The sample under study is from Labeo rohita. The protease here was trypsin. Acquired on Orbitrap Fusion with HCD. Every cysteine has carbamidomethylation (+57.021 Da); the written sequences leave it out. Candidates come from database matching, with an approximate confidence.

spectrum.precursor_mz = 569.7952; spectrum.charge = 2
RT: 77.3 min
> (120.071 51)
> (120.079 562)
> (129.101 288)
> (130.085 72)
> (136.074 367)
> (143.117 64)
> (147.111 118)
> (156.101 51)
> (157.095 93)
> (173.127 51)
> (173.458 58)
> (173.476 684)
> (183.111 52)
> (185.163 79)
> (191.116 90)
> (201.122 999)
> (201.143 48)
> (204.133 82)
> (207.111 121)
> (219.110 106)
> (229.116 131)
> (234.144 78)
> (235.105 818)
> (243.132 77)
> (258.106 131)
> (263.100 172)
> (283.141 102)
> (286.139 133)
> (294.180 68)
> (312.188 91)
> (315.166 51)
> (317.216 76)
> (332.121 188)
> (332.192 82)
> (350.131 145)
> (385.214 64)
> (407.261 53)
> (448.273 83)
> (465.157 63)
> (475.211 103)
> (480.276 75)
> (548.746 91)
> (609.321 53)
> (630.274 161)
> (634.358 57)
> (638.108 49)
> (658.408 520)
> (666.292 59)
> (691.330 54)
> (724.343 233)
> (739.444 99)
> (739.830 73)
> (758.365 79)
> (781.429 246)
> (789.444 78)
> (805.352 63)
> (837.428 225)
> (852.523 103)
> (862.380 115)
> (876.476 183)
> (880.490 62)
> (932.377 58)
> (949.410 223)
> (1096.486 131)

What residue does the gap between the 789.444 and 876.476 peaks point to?
Between the peaks lies a gap of 87.032, matching serine (S), for which the residue mass is 87.032.

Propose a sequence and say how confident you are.
DFSMPLTISK
Match confidence: very strong

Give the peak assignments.
120.079 F immonium | 129.101 y1-H2O | 130.085 y1-NH3 | 147.111 y1 | 234.144 y2 | 235.105 a2 | 263.100 b2 | 294.180 internal-PLT-H2O | 312.188 internal-PLT | 332.121 b3-H2O | 350.131 b3 | 448.273 y4 | 658.408 y6 | 789.444 y7 | 876.476 y8
Likely also present: DIFAYFSGDKDDQGK [z=3] - 204.133 y2 | 229.116 b2 | 332.192 y3 | 862.380 y8 | 949.410 y9 | 1096.486 y10